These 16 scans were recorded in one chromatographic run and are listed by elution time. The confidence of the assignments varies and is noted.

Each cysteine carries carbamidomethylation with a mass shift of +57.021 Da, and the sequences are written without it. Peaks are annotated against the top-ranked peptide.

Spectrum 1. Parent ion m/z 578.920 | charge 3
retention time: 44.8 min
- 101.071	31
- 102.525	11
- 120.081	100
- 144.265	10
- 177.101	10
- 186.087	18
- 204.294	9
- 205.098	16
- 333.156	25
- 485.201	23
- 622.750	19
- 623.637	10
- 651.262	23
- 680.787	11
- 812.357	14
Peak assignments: {"812.357": "y7", "622.750": "y11^2", "651.262": "y12^2", "205.098": "b2", "333.156": "b3", "177.101": "a2", "186.087": "internal GQ", "101.071": "immonium Q", "120.081": "immonium F"}
Putative peptide: FGQVGCGNTDDHNSPK selected as M+2
Posterior probability: 90%
Alternative assignments: none found
Intensity explained: 78%
Backbone bonds with an ion: 5 of 15

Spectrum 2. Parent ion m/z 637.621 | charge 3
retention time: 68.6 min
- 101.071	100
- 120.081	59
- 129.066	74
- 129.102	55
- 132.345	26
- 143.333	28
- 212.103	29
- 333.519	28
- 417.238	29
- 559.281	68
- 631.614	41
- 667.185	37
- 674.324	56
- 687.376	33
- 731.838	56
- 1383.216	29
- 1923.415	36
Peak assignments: {"559.281": "y5", "687.376": "y6", "674.324": "y12^2", "731.838": "y13^2", "129.066": "b2", "101.071": "a2", "631.614": "prec-NH3^3", "120.081": "immonium F"}
Putative peptide: GAGDFDTAEETEKPGTER selected as M+1
Posterior probability: 90%
Alternative assignments: none found
Intensity explained: 62%
Backbone bonds with an ion: 5 of 17

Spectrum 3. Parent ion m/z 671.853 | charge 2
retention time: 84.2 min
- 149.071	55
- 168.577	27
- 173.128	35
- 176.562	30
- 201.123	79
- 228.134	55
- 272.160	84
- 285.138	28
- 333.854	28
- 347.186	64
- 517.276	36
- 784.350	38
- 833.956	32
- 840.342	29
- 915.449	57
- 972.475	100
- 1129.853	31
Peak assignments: {"517.276": "y5", "915.449": "y9", "972.475": "y10", "201.123": "b2", "272.160": "b3", "173.128": "a2", "228.134": "internal AVG"}
Putative peptide: SLAVGPAETPGTSR
Posterior probability: 90%
Alternative assignments: none found
Intensity explained: 55%
Backbone bonds with an ion: 5 of 13
Termini: one end was not made by the enzyme

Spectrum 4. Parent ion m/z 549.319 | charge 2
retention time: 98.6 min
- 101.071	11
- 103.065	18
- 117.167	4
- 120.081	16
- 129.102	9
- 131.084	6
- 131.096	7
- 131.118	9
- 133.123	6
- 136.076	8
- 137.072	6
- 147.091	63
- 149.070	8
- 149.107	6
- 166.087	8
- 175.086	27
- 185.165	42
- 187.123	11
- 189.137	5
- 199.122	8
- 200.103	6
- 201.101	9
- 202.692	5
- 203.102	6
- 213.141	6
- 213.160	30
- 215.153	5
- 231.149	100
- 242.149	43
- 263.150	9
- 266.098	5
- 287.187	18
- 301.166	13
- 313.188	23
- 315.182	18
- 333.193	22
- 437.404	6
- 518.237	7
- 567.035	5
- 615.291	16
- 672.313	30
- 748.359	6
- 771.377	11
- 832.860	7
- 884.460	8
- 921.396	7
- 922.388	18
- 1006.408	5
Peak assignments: {"518.237": "y5", "615.291": "y6", "672.313": "y7", "771.377": "y8", "884.460": "y9", "213.160": "b2", "129.102": "y1-H2O", "185.165": "a2"}
Putative peptide: VILVGPPGCGK selected as M+1
Posterior probability: 99%
Alternative assignments: none found
Intensity explained: 21%
Backbone bonds with an ion: 5 of 10

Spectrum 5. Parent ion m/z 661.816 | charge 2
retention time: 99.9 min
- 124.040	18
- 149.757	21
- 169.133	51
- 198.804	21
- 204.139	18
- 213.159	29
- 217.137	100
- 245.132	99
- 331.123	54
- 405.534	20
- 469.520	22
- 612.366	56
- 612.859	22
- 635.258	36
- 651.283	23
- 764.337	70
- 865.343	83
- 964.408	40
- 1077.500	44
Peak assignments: {"635.258": "y6", "865.343": "y8", "964.408": "y9", "1077.500": "y10", "245.132": "b2", "217.137": "a2", "213.159": "internal LV"}
Putative peptide: LMLVTEGGEGCR selected as M+1
Posterior probability: 90%
Alternative assignments: none found
Intensity explained: 52%
Backbone bonds with an ion: 4 of 11

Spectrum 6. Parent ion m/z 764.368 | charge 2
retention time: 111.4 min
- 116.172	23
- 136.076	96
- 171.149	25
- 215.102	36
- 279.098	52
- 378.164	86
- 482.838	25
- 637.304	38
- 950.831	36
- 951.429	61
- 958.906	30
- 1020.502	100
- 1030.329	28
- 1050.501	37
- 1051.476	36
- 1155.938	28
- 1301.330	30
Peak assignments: {"637.304": "y6", "951.429": "y9", "1050.501": "y10", "279.098": "b2", "378.164": "b3", "215.102": "internal DV", "136.076": "immonium Y"}
Putative peptide: YDVVVAQDGSGNFR selected as M+1
Posterior probability: 90%
Alternative assignments: none found
Intensity explained: 53%
Backbone bonds with an ion: 5 of 13

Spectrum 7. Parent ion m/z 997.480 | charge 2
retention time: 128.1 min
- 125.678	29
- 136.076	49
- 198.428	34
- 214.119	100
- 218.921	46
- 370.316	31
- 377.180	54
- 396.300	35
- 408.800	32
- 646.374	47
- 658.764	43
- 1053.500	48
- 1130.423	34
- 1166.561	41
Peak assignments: {"646.374": "y5", "1053.500": "y8", "214.119": "b2", "377.180": "b3", "136.076": "immonium Y"}
Putative peptide: VNYETGYIDYEKLEEK selected as M+1
Posterior probability: 85%
Alternative assignments: none found
Intensity explained: 48%
Backbone bonds with an ion: 4 of 15

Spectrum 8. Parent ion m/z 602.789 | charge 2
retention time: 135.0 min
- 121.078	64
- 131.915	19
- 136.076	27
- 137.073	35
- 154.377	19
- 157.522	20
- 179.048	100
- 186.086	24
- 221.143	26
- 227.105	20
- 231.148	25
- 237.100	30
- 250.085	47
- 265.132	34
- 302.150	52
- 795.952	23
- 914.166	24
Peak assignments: {"179.048": "y1", "250.085": "y2", "186.086": "b2"}
Putative peptide: GQAPEVM(ox)IIAC
Posterior probability: 75%
Alternative assignments: none found

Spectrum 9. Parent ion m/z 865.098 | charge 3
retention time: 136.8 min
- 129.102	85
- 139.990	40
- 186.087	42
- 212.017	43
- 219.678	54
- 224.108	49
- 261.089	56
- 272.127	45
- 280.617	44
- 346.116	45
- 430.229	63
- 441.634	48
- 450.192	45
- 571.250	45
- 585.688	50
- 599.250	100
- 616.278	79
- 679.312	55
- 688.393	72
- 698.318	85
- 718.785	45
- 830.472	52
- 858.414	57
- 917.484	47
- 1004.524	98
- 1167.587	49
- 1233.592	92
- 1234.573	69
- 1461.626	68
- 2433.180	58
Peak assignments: {"688.393": "y6", "830.472": "y8", "917.484": "y9", "1004.524": "y10", "1233.592": "y12", "430.229": "b4", "858.414": "b8", "129.102": "y1-H2O"}
Putative peptide: ATKEPETTVNSTVNDSSAAIEDALK selected as M+2
Posterior probability: 85%
Alternative assignments: none found
Intensity explained: 32%
Backbone bonds with an ion: 7 of 24

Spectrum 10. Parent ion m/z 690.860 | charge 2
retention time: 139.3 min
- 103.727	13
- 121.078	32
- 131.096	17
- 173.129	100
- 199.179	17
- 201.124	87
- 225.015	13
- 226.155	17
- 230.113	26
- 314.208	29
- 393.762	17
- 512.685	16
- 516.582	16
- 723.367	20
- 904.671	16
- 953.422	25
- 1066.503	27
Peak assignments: {"723.367": "y6", "953.422": "y8", "1066.503": "y9", "201.124": "b2", "314.208": "b3", "173.129": "a2"}
Putative peptide: SLLLDDTAEQFK selected as M+1
Posterior probability: 90%
Alternative assignments: none found
Intensity explained: 59%
Backbone bonds with an ion: 4 of 11

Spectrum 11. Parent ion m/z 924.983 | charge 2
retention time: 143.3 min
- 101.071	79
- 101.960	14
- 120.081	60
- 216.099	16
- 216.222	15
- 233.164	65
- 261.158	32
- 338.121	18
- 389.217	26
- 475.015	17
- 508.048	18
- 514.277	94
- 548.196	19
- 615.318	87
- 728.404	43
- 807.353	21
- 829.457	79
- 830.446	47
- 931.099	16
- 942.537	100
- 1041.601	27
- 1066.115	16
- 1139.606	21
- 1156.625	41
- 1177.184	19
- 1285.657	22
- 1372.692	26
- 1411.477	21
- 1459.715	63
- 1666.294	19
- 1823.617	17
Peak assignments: {"514.277": "y5", "615.318": "y6", "728.404": "y7", "829.457": "y8", "942.537": "y9", "1041.601": "y10", "1156.625": "y11", "1285.657": "y12", "1372.692": "y13", "1459.715": "y14", "261.158": "b2", "389.217": "b3", "807.353": "b7", "1139.606": "y11-NH3", "233.164": "a2", "216.099": "internal QS", "101.071": "immonium Q", "120.081": "immonium F"}
Putative peptide: FLQSSEDVLTITGPQGR selected as M+1
Posterior probability: 99%
Alternative assignments: none found
Intensity explained: 78%
Backbone bonds with an ion: 11 of 16

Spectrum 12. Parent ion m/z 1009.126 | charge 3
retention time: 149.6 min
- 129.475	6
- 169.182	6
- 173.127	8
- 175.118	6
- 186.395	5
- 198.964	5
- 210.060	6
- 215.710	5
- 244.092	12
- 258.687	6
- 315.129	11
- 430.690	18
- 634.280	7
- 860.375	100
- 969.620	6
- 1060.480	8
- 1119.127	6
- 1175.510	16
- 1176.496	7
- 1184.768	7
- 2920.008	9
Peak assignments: {"175.118": "y1", "634.280": "y5", "860.375": "y7", "430.690": "y7^2", "1060.480": "y9", "1175.510": "y10", "173.127": "a2", "244.092": "internal QD", "315.129": "internal QDA"}
Putative peptide: TVGMEGSGAQYQNVQDAIDSIPESNEER selected as M+1
Posterior probability: 55%
Alternative assignments: none found

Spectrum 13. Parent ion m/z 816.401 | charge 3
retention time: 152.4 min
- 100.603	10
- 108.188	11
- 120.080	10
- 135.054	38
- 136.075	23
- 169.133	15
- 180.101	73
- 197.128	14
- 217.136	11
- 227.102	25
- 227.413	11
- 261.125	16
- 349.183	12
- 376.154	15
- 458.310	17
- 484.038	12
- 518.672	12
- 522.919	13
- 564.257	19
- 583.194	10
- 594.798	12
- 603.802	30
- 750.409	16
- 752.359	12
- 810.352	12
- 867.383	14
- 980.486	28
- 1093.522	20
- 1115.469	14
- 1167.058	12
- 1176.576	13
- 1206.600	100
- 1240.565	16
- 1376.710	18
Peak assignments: {"458.310": "y4", "750.409": "y6", "980.486": "y8", "1206.600": "y10", "603.802": "y10^2", "1376.710": "y12", "1093.522": "y19^2", "1167.058": "y20^2", "261.125": "b2", "376.154": "b3", "564.257": "b10^2", "1240.565": "b11", "594.798": "y10-H2O^2", "197.128": "b2-CH4SO", "227.102": "internal PE", "136.075": "immonium Y"}
Putative peptide: LM(ox)DIDSEHLGIPETEYEAIVR selected as M+1
Posterior probability: 90%
Alternative assignments: none found
Intensity explained: 56%
Backbone bonds with an ion: 9 of 20

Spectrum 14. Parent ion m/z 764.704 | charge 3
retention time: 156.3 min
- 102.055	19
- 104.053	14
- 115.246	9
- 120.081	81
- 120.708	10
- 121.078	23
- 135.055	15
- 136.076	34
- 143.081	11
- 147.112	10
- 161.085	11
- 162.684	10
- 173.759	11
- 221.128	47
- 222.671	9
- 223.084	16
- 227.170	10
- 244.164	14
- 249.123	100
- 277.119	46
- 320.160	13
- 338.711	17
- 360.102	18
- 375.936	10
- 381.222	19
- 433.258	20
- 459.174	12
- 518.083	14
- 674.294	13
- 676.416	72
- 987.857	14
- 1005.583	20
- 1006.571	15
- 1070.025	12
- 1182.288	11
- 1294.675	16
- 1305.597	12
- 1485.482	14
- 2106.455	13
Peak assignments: {"147.112": "y1", "244.164": "y2", "381.222": "y3", "676.416": "y6", "338.711": "y6^2", "1005.583": "y9", "1294.675": "y12", "277.119": "b2", "249.123": "a2", "320.160": "internal VYG", "360.102": "internal DDE", "433.258": "internal PVVH", "459.174": "internal EVDD", "102.055": "immonium E", "104.053": "immonium M", "120.081": "immonium F", "136.076": "immonium Y"}
Putative peptide: FEVDDEVYGMTSEIPVVHPK selected as M+1
Posterior probability: 90%
Alternative assignments: none found
Intensity explained: 63%
Backbone bonds with an ion: 7 of 19

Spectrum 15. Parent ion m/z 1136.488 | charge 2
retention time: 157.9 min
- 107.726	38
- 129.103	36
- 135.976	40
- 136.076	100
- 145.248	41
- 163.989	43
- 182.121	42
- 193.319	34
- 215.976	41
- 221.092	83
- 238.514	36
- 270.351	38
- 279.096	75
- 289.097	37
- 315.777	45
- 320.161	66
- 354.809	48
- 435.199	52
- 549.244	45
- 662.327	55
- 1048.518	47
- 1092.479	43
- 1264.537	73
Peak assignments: {"435.199": "y3", "549.244": "y4", "662.327": "y5", "1092.479": "y9", "1264.537": "y11", "221.092": "b2", "320.161": "b3", "129.103": "y1-H2O", "279.096": "internal YD", "289.097": "internal CQ", "136.076": "immonium Y"}
Putative peptide: YGVYDFDFTAEDGEINCQK selected as M+1
Posterior probability: 90%
Alternative assignments: none found
Intensity explained: 57%
Backbone bonds with an ion: 7 of 18

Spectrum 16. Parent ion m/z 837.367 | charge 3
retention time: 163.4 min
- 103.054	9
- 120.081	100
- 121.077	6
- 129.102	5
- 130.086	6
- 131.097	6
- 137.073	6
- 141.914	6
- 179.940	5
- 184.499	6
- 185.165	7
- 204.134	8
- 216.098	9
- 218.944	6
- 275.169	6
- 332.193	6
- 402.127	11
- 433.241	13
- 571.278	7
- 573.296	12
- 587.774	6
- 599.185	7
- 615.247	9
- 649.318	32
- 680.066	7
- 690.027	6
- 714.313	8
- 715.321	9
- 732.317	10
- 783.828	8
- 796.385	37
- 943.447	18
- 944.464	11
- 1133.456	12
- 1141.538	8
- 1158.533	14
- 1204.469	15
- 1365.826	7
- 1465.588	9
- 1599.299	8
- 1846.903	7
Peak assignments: {"204.134": "y2", "275.169": "y3", "332.193": "y4", "433.241": "y5", "649.318": "y7", "796.385": "y8", "943.447": "y9", "1158.533": "y11", "732.317": "b7", "1133.456": "b12", "1204.469": "b13", "1465.588": "b15", "129.102": "y1-H2O", "130.086": "y1-NH3", "1141.538": "y11-NH3", "615.247": "b6-H2O", "714.313": "b7-H2O", "216.098": "internal NT", "120.081": "immonium F", "715.321": "b7-H2O+i"}
Putative peptide: MPSDTTVGGGDDAFNTFFSETGAGK selected as M+1
Posterior probability: 99%
Alternative assignments: none found
Intensity explained: 68%
Backbone bonds with an ion: 12 of 24

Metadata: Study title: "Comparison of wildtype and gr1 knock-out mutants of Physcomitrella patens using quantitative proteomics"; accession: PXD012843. The sample analysed here came from Physcomitrium patens. The peptides come from proteins digested with trypsin. These are HCD spectra acquired on Q Exactive.